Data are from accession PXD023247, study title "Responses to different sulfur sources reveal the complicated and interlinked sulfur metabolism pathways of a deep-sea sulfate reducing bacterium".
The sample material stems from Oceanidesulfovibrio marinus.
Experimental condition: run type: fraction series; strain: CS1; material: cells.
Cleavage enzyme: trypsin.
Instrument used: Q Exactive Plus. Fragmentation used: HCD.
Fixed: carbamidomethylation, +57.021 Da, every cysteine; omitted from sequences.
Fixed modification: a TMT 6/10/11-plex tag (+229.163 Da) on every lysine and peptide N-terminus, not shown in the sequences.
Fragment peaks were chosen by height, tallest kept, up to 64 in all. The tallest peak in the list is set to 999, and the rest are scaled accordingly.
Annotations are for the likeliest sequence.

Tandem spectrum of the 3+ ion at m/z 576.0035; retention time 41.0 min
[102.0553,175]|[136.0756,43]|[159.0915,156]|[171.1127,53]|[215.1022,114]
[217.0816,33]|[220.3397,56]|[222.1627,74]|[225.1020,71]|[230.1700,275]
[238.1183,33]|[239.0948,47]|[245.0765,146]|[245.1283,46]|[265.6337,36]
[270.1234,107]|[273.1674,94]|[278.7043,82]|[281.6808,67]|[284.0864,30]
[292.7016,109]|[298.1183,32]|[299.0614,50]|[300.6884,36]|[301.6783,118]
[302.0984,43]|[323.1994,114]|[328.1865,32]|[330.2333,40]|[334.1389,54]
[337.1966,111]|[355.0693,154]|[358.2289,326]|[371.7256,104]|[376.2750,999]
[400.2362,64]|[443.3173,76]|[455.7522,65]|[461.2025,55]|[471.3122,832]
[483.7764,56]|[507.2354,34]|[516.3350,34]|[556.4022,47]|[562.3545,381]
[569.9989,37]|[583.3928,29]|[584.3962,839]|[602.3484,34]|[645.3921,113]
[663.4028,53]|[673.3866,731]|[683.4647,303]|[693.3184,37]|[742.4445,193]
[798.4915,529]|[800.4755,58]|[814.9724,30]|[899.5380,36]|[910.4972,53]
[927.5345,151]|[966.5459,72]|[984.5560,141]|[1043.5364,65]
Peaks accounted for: {"376.28": "y1", "562.35": "y2", "281.68": "y2²⁺", "645.39": "y3", "323.20": "y3²⁺", "742.44": "y4", "371.73": "y4²⁺", "400.24": "y5²⁺", "1043.54": "y7", "358.23": "b1", "471.31": "b2", "584.40": "b3", "683.46": "b4", "798.49": "b5", "927.53": "b6", "984.56": "b7", "273.17": "y2-NH3²⁺", "455.75": "y6-H2O²⁺", "966.55": "b7-H2O", "330.23": "a1", "443.32": "a2", "556.40": "a3", "899.54": "a6", "570.00": "p-H2O³⁺", "215.10": "internal VD", "217.08": "internal DE-CO", "238.12": "internal GPT(-h2o)", "245.08": "internal DE", "270.12": "internal T(-h2o)W", "284.09": "internal DEG-H2O", "302.10": "internal DEG", "328.19": "internal IVD", "102.06": "imm. E", "159.09": "imm. W", "230.17": "intact tag"}
Top candidate: QIIVDEGPT(-h2o)WK (85%)
Share of listed intensity explained: 74%
Bond coverage: 10 of 10
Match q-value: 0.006
Protein: Large ribosomal subunit protein uL22 (rplV, A0A6P1ZEH5)
Organism: Oceanidesulfovibrio marinus